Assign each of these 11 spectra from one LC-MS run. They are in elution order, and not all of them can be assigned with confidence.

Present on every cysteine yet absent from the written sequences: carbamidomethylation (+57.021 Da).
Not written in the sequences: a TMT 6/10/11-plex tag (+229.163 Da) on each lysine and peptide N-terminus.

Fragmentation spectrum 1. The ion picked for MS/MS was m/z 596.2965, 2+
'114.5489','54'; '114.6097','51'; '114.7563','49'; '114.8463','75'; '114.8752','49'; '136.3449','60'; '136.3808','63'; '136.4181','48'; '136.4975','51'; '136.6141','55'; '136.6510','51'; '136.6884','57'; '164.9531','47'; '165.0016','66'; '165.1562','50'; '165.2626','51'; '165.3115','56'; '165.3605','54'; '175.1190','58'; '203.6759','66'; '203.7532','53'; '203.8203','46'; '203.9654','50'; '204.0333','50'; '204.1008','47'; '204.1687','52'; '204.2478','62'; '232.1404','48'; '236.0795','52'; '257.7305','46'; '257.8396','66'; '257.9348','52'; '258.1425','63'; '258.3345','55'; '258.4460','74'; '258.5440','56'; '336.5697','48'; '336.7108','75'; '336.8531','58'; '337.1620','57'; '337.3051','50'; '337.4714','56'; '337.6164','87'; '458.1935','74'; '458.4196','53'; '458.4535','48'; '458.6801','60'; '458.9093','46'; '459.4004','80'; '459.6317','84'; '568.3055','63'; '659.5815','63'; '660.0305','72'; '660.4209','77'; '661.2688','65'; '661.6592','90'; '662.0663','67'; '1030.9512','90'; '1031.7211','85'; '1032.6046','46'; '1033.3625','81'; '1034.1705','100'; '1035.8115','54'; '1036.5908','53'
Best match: unidentified

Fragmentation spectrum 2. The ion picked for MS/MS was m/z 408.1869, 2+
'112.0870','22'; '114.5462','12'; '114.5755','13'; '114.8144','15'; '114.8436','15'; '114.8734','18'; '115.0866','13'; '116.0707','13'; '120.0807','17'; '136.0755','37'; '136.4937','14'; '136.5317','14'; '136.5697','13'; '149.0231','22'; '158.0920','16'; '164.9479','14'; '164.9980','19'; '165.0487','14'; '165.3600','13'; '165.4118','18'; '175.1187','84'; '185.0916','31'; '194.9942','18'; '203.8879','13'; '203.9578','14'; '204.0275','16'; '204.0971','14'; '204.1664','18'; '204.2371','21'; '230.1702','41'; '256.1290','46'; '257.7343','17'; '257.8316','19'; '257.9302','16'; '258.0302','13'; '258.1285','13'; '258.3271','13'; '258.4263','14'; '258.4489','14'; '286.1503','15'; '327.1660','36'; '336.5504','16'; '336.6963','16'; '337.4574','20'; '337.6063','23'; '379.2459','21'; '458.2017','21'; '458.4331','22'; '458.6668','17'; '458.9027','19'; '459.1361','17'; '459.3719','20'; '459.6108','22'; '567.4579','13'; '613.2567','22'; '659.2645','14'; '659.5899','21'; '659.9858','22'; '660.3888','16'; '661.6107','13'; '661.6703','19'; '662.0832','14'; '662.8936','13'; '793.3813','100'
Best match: unassigned

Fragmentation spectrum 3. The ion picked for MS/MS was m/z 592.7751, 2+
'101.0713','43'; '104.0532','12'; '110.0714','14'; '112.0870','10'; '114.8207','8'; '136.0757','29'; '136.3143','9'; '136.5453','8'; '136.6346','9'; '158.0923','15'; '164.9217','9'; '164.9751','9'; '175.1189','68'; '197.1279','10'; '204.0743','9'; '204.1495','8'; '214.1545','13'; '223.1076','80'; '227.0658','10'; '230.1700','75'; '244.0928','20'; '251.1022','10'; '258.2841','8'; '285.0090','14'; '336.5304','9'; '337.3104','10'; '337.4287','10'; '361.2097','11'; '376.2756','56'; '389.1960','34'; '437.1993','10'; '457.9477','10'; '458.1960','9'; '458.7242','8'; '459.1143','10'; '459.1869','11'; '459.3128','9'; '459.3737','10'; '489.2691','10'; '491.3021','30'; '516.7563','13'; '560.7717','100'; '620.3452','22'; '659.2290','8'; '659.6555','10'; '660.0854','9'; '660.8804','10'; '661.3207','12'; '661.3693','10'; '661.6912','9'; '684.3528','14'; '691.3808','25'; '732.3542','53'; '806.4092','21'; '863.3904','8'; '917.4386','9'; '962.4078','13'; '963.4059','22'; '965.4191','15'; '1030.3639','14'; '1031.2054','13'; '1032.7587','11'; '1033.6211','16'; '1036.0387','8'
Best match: MQQDMM(+15.99)R
Confidence in the match: fair
Also possible: MQQDM(+15.99)MR - speculative
The site of the modification is ambiguous.
Species: Mus musculus
What each peak is, assuming the first:
mz,ion
101.0713,imm Q
104.0532,imm M
112.0870,imm R-NH3
158.0923,y1-NH3
175.1189,y1
230.1700,tag ion
361.2097,b1
389.1960,y3-CH4SO
489.2691,b2
560.7717,precursor-CH4SO 2+
732.3542,b4
863.3904,b5

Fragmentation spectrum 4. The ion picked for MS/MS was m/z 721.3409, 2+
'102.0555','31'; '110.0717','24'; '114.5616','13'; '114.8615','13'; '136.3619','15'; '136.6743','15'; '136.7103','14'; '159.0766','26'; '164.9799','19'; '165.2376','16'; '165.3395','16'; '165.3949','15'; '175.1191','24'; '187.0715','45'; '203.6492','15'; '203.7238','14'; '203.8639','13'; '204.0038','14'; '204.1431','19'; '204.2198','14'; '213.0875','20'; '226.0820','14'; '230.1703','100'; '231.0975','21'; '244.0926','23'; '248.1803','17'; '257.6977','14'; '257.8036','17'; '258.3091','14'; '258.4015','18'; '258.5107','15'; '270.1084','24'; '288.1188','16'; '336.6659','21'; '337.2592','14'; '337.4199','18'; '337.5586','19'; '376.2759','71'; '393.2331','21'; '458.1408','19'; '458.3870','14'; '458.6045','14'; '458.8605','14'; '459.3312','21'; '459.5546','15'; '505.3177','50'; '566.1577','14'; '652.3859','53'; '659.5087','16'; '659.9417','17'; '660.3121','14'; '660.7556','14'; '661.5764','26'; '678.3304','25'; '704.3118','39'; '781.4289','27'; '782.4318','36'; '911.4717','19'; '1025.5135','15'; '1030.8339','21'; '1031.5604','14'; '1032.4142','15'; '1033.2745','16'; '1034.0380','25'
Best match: unassigned

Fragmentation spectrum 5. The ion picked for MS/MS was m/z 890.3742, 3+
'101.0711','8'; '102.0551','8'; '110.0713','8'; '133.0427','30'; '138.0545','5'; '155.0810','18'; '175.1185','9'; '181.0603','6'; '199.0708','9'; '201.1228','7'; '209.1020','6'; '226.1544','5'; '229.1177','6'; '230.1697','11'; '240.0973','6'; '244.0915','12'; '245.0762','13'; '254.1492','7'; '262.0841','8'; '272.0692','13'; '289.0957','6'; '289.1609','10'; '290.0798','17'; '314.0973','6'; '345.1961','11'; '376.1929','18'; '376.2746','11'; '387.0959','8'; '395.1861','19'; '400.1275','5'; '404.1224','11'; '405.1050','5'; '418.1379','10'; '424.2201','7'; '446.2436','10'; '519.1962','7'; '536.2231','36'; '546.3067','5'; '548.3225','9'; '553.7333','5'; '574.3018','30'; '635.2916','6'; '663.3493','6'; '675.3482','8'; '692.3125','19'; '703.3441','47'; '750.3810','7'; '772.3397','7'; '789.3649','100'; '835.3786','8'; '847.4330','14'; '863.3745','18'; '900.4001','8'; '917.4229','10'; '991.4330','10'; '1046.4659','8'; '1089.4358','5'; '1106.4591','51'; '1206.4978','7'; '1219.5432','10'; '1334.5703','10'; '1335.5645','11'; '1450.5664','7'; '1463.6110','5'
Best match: DTQECQDIDECEQPGVCSGGR
Confidence in the match: firm
Species: Mus musculus
What each peak is:
mz,ion
101.0711,imm Q
102.0551,imm E
133.0427,imm C(cam)
155.0810,internal PG
175.1185,y1
201.1228,internal DI-CO
229.1177,internal DI
230.1697,tag ion
244.0915,internal QD
245.0762,internal DE
254.1492,internal PGV
262.0841,internal EC-CO
272.0692,internal EC-H2O
289.0957,internal CQ
289.1609,y3
290.0798,internal EC
345.1961,b1
376.1929,y4
387.0959,internal DEC-H2O
395.1861,y8 2+
400.1275,internal QEC-H2O
404.1224,internal CQD
405.1050,internal DEC
418.1379,internal QEC
446.2436,b2
519.1962,y5-NH3
536.2231,y5
546.3067,a3
574.3018,b3
635.2916,y6
675.3482,a4
692.3125,y7
703.3441,b4
772.3397,y8-NH3
789.3649,y8
835.3786,a5
863.3745,b5
900.4001,y9-NH3
917.4229,y9
991.4330,b6
1046.4659,y10
1089.4358,b7-NH3
1106.4591,b7
1206.4978,y11
1219.5432,b8
1334.5703,b9
1335.5645,b9 13C
1450.5664,y13
1463.6110,b10

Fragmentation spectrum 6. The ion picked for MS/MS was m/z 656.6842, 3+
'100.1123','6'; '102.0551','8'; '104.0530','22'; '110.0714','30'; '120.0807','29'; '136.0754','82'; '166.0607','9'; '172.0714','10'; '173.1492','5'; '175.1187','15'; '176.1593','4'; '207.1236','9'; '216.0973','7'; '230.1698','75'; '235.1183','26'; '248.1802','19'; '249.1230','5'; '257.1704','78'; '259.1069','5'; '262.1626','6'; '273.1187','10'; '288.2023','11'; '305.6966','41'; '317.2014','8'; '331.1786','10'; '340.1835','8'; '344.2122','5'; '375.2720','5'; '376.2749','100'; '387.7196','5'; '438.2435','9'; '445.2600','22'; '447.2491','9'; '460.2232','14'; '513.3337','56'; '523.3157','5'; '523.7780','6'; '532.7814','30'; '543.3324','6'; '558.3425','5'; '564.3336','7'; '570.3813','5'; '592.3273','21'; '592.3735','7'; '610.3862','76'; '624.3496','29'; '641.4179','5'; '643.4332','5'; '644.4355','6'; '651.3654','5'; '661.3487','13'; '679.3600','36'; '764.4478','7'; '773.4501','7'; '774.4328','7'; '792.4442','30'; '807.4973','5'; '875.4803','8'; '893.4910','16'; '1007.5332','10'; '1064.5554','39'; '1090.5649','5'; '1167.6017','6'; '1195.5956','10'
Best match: SQFSLTNGMYPHK
Confidence in the match: firm
Species: Mus musculus
What each peak is:
mz,ion
104.0530,imm M
110.0714,imm H
120.0807,imm F
136.0754,imm Y
172.0714,internal NG
207.1236,internal PH-CO
216.0973,internal TN
230.1698,tag ion
235.1183,internal PH
257.1704,y2 2+
273.1187,internal TNG
305.6966,y3 2+
317.2014,b1
376.2749,y1
445.2600,b2
513.3337,y2
564.3336,a3
592.3273,b3
592.3735,y3-H2O
610.3862,y3
651.3654,a4
661.3487,b4-H2O
679.3600,b4
764.4478,a5
773.4501,y4
774.4328,b5-H2O
792.4442,b5
875.4803,b6-H2O
893.4910,b6
1007.5332,b7
1064.5554,b8
1167.6017,a9
1195.5956,b9

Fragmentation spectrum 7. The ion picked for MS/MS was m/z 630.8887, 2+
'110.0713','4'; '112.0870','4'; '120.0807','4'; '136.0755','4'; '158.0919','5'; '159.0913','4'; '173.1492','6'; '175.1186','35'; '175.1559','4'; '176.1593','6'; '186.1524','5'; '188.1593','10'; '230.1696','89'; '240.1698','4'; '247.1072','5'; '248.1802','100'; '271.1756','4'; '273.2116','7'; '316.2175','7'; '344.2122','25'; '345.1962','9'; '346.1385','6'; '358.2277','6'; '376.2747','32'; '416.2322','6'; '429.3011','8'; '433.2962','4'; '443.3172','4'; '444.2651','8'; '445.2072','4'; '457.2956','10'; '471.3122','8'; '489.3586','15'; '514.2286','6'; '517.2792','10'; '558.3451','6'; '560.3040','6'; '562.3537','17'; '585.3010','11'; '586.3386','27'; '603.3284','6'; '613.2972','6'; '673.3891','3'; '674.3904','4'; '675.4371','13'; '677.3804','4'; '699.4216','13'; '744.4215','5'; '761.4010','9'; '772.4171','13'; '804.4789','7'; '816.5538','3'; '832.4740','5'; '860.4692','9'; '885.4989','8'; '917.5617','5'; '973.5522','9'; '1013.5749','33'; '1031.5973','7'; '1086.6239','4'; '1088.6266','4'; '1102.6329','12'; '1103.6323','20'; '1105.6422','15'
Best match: AGLIDWK
Confidence in the match: tentative
Also possible: GGLEWLK - speculative
The evidence is split between these peptides.
What each peak is, assuming the first:
mz,ion
159.0913,imm W
230.1696,tag ion
273.2116,a1
358.2277,b2
376.2747,y1
443.3172,a3
471.3122,b3
562.3537,y2
677.3804,y3
699.4216,b5
885.4989,b6

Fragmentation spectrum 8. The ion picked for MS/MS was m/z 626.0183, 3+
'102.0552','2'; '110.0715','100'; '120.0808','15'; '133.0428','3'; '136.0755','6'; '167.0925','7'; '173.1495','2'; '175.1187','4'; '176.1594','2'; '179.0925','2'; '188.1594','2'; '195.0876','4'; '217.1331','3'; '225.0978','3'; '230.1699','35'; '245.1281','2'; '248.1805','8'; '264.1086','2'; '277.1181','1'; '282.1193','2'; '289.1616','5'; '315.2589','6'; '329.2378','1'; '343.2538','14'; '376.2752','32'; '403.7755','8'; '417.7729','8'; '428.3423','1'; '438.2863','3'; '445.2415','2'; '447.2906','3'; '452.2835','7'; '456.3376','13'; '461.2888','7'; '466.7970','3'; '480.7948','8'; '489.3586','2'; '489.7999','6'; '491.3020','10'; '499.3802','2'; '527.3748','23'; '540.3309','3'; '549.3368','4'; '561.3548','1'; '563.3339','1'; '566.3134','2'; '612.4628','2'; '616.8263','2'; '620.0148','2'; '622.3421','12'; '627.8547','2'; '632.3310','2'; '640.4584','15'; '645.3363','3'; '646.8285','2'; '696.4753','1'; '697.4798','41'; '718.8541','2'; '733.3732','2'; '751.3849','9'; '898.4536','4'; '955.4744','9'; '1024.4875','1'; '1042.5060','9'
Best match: IIALGHSGFEMDK
Confidence in the match: firm
What each peak is:
mz,ion
102.0552,imm E
110.0715,imm H
120.0808,imm F
167.0925,internal GH-CO
195.0876,internal GH
225.0978,internal HS
230.1699,tag ion
264.1086,internal GHS-H2O
277.1181,internal FE
282.1193,internal GHS
315.2589,a1
343.2538,b1
376.2752,y1
417.7729,b6 2+
428.3423,a2
452.2835,b7-H2O 2+
456.3376,b2
461.2888,b7 2+
480.7948,b8-H2O 2+
489.7999,b8 2+
491.3020,y2
499.3802,a3
527.3748,b3
563.3339,b9 2+
612.4628,a4
620.0148,precursor-H2O 3+
622.3421,y3
627.8547,b10 2+
640.4584,b4
697.4798,b5
733.3732,y4-H2O
751.3849,y4
898.4536,y5
955.4744,y6
1024.4875,y7-H2O
1042.5060,y7

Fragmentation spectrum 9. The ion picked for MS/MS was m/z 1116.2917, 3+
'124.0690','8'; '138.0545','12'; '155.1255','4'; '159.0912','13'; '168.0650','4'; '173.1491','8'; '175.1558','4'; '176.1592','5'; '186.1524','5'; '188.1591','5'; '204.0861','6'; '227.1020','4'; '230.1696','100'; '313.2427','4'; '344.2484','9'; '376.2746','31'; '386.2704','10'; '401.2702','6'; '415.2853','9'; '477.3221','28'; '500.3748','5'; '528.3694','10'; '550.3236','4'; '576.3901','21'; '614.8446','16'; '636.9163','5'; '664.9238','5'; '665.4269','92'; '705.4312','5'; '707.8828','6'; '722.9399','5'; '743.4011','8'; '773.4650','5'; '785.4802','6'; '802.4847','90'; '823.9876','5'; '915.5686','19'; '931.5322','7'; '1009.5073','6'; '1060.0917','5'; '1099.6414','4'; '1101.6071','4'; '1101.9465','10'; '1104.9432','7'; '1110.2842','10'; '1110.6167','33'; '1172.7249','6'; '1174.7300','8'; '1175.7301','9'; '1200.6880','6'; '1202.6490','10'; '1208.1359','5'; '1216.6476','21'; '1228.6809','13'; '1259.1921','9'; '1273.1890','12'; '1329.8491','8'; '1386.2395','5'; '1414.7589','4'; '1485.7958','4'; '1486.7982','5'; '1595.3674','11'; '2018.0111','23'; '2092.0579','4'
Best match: RSALQSINEWASQTTDGKLPEVTK
Confidence in the match: firm
Species: Mus musculus
What each peak is:
mz,ion
159.0912,imm W
227.1020,internal PE
230.1696,tag ion
376.2746,y1
386.2704,b1
415.2853,internal GK
477.3221,y2
528.3694,internal GKL
550.3236,b8 2+
576.3901,y3
614.8446,b9 2+
636.9163,y7 2+
665.4269,y8 2+
705.4312,y4
707.8828,b10 2+
722.9399,y9 2+
743.4011,b11 2+
773.4650,y10 2+
785.4802,b5
802.4847,y5
823.9876,y11 2+
915.5686,y6
931.5322,y13 2+
1009.5073,b16 2+
1060.0917,y15 2+
1099.6414,b8
1110.2842,precursor-H2O 3+
1110.6167,precursor-NH3 3+
1200.6880,a9
1208.1359,b18-NH3 2+
1216.6476,b18 2+
1228.6809,b9
1273.1890,b19 2+
1329.8491,y8
1386.2395,b21 2+
1414.7589,b10
1485.7958,b11
1486.7982,b11 13C
2018.0111,b16

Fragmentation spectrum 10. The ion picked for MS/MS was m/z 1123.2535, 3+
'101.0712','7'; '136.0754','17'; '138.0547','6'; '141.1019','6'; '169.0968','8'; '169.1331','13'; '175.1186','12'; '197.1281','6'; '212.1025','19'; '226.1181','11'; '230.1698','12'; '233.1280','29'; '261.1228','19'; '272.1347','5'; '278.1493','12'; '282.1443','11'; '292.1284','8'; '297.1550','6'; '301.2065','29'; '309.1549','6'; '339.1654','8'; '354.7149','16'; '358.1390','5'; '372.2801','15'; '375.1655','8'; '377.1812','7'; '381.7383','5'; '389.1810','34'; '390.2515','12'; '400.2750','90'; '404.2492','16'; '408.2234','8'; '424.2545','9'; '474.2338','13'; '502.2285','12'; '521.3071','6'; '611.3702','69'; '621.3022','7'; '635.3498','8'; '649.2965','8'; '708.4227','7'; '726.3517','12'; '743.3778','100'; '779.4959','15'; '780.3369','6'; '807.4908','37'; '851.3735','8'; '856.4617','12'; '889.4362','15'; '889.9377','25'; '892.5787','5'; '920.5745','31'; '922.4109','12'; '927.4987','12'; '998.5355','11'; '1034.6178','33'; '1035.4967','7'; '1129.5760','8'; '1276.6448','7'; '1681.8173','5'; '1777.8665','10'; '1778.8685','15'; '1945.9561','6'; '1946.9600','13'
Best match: AVPNPVINPYQPAPPSGYFMAAIPQTQNR
Confidence in the match: firm
Species: Mus musculus
What each peak is:
mz,ion
101.0712,imm Q
136.0754,imm Y
141.1019,internal PA-CO
169.0968,internal PA
169.1331,internal VP-CO
175.1186,y1
197.1281,internal VP
212.1025,internal PN
226.1181,internal QP
230.1698,tag ion
233.1280,internal PY-CO
261.1228,internal PY
272.1347,y2-NH3
282.1443,internal PPS
292.1284,internal YQ
297.1550,internal QPA
301.2065,b1
309.1549,internal PNP
339.1654,internal PPSG
372.2801,a2
375.1655,internal NPY
389.1810,internal PYQ
400.2750,b2
408.2234,internal VPNP
424.2545,internal NPVI
502.2285,internal PPSGY
521.3071,internal PNPVI
611.3702,b4
635.3498,internal PNPVIN
649.2965,internal PPSGYF
708.4227,b5
726.3517,y6-NH3
743.3778,y6
779.4959,a6
807.4908,b6
856.4617,y7
889.4362,y16 2+
889.9377,y16 2+ 13C
892.5787,a7
920.5745,b7
927.4987,y8
998.5355,y9
1034.6178,b8
1129.5760,y10
1276.6448,y11
1777.8665,y16
1778.8685,y16 13C
1945.9561,y18
1946.9600,y18 13C

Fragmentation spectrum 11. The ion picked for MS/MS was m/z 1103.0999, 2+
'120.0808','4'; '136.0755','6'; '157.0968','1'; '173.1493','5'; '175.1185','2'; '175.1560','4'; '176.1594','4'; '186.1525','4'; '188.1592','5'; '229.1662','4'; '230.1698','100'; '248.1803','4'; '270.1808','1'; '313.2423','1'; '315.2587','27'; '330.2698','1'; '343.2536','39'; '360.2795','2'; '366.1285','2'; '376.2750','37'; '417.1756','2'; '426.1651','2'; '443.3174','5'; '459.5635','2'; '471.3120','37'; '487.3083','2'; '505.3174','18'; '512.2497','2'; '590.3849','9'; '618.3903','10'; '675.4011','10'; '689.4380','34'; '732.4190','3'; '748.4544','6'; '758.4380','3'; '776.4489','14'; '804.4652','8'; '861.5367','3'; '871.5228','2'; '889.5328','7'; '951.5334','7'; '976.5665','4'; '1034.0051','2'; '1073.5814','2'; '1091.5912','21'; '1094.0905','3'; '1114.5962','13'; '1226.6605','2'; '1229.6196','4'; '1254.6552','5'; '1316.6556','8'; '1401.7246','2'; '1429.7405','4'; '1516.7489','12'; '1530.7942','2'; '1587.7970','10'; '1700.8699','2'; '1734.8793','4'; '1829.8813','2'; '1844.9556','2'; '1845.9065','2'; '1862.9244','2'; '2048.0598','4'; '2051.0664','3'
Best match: IQFGTLSDYFDALEK
Confidence in the match: firm
Species: Mus musculus
What each peak is:
mz,ion
120.0808,imm F
136.0755,imm Y
230.1698,tag ion
315.2587,a1
343.2536,b1
366.1285,internal SDY
376.2750,y1
426.1651,internal DYF
443.3174,a2
471.3120,b2
487.3083,y2-H2O
505.3174,y2
590.3849,a3
675.4011,b4
689.4380,y4
748.4544,a5
758.4380,b5-H2O
776.4489,b5
804.4652,y5
861.5367,a6
871.5228,b6-H2O
889.5328,b6
951.5334,y6
976.5665,b7
1073.5814,b8-H2O
1091.5912,b8
1094.0905,precursor-H2O 2+
1114.5962,y7
1226.6605,a9
1229.6196,y8
1254.6552,b9
1316.6556,y9
1401.7246,b10
1429.7405,y10
1516.7489,b11
1530.7942,y11
1587.7970,b12
1700.8699,b13
1734.8793,y13
1845.9065,y14-NH3
1862.9244,y14

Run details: The biological material was derived from Mus musculus. Sample details: material: primary lung fibroblasts; tmt channels: control, hypoosmotic, hyperosmotic, low temperature, high temperature (duplicates) mixed in one run. Digestion of the proteins employed trypsin. The spectra come from Q Exactive, and fragmentation was by HCD.